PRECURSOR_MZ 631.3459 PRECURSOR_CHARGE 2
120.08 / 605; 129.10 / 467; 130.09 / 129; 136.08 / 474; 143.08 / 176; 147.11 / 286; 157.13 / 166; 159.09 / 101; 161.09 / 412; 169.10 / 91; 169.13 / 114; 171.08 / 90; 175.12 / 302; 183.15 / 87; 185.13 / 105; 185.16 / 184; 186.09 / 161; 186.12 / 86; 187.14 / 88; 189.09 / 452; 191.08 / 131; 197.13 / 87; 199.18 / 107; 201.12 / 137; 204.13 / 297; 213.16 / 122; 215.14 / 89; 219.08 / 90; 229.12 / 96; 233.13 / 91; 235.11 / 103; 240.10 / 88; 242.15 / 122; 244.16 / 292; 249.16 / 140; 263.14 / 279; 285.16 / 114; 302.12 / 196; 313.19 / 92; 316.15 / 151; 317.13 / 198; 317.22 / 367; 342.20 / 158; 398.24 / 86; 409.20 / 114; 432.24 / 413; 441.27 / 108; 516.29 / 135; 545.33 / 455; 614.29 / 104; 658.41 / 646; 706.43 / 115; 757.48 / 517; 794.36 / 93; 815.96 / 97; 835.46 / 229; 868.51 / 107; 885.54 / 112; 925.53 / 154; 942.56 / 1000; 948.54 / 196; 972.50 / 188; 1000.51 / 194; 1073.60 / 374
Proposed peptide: TSMGQVLLDLGK (85%); else TSMGQVLIDLGK (15%)
I/L variants: identical fragment masses.
Modifications: none
Precursor error: +2.0 ppm
Share of listed intensity explained: 60%
Backbone bonds with an ion: 10 of 11
Observed mass: 1260.677 Da
Stretches of unproven order: T1-S2
Fragment ions (first sequence): {"129.10": "y1-H2O", "130.09": "y1-NH3", "147.11": "y1", "161.09": "a2", "171.08": "b2-H2O", "185.16": "internal VL-CO", "186.09": "internal GQ", "186.12": "y2-H2O", "189.09": "b2", "191.08": "internal SM-CO", "201.12": "internal LD-CO", "204.13": "y2", "213.16": "internal VL", "219.08": "internal SM", "229.12": "internal LD", "285.16": "internal GQV", "302.12": "b3-H2O", "317.13": "internal MGQ", "317.22": "y3", "342.20": "internal LLD", "398.24": "internal GQVL", "432.24": "y4", "441.27": "internal VLLD", "545.33": "y5", "658.41": "y6", "757.48": "y7", "868.51": "y8-NH3", "885.54": "y8", "925.53": "y9-NH3", "942.56": "y9", "1073.60": "y10"}

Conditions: The sample: organism: Dichocoenia stokesii; material: coral nubbin (tissue with skeleton). Cleavage enzyme: trypsin. These spectra were measured on Orbitrap Fusion Lumos.